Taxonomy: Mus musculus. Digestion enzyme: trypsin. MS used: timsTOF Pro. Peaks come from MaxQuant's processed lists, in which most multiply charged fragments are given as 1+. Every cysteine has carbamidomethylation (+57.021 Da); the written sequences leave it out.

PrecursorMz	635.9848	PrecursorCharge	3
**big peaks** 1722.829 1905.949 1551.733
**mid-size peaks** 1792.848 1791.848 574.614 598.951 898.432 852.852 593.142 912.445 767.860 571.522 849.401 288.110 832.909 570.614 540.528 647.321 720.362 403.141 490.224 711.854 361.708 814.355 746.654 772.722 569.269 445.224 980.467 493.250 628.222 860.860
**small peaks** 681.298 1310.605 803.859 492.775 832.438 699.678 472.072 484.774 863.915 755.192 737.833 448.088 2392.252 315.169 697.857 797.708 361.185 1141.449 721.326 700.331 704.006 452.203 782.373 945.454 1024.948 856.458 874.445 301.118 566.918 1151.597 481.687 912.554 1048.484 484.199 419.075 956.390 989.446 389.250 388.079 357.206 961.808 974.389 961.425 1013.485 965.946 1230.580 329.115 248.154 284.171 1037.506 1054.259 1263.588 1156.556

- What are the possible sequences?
  LAGIEERCKEMAELTR
Probability correct: 0.99

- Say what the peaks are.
  parent+ at 1905.949 | y12+ at 1551.733 | y15+ at 1792.848 | y14+++ at 574.614 | y12-NH3++ at 767.860 | y7+ at 849.401 | y13++ at 832.909 | y10++ at 647.321 | y6+ at 720.362 | y11++ at 711.854 | y9++ at 569.269 | y3+ at 389.250